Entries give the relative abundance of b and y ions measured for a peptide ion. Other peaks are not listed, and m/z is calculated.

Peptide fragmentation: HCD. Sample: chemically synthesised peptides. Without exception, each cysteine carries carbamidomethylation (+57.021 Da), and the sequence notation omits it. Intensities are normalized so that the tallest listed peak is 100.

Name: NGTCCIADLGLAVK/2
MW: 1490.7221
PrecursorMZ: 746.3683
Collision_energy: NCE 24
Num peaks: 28
147.113 20 y1
172.072 9 b2
246.181 15 y2
273.119 21 b3
317.218 27 y3
430.302 8 y4
433.150 12 b4
487.324 31 y5
530.297 4 y10++
593.181 7 b5
600.408 27 y6
610.312 39 y11++
660.836 19 y12++
689.347 10 y13++
706.265 8 b6
715.435 36 y7
777.302 4 b7
786.472 100 y8
892.329 7 b8
899.556 42 y9
1005.413 4 b9
1059.587 56 y10
1062.434 3 b10
1175.518 4 b11
1219.617 50 y11
1246.555 3 b12
1320.665 4 y12
1345.624 3 b13

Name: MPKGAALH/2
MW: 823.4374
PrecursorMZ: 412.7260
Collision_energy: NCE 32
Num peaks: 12
156.077 100 y1
229.101 5 b2
269.161 12 y2
298.679 19 y6++
340.198 7 y3
347.206 57 y7++
411.235 7 y4
468.257 52 y5
556.291 5 b6
596.352 35 y6
669.375 9 b7
693.404 29 y7

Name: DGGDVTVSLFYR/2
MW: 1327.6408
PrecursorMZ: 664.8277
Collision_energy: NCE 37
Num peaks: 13
173.056 27 b2
175.119 28 y1
230.077 39 b3
338.182 9 y2
345.104 68 b4
444.173 5 b5
485.251 12 y3
598.335 9 y4
685.367 54 y5
784.435 42 y6
885.483 100 y7
984.551 19 y8
1099.578 5 y9

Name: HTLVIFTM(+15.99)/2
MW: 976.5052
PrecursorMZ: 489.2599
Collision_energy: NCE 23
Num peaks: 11
166.053 100 y1
239.114 7 b2
267.101 75 y2
352.198 4 b3
406.737 1 b7++
414.169 22 y3
451.266 18 b4
527.253 4 y4
564.350 30 b5
711.419 23 b6
812.466 9 b7